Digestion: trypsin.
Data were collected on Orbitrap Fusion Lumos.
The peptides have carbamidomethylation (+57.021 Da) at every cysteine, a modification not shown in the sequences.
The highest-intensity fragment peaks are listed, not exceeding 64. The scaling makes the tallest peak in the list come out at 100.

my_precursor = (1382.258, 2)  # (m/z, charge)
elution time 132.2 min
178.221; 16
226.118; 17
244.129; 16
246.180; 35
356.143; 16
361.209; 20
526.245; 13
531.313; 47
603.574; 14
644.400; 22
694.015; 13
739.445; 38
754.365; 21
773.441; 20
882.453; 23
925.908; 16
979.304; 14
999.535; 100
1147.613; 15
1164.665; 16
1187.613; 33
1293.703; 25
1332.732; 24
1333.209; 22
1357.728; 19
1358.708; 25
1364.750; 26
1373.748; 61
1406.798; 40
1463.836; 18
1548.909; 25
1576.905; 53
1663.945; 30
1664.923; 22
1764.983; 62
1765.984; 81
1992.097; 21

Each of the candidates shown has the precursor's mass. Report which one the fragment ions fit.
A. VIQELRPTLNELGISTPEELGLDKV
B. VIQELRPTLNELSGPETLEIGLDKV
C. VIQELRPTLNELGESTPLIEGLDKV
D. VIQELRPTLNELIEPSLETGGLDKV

A, that is, VIQELRPTLNELGISTPEELGLDKV.

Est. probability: 99%
Ions assigned: 999.535 y9, 1765.984 b16 13C, 1764.983 b16, 1373.748 parent-NH3++, 1576.905 b14, 531.313 y5, 1406.798 b12, 739.445 b6, 246.180 y2, 1187.613 y11, 1663.945 b15, 1293.703 b11, 1548.909 a14, 1332.732 y24++, 644.400 y6, 773.441 y7, 361.209 y3, 1357.728 y13, 1463.836 b13, 356.143 int PEE, 1164.665 b10, 244.129 int DK, 1147.613 y21++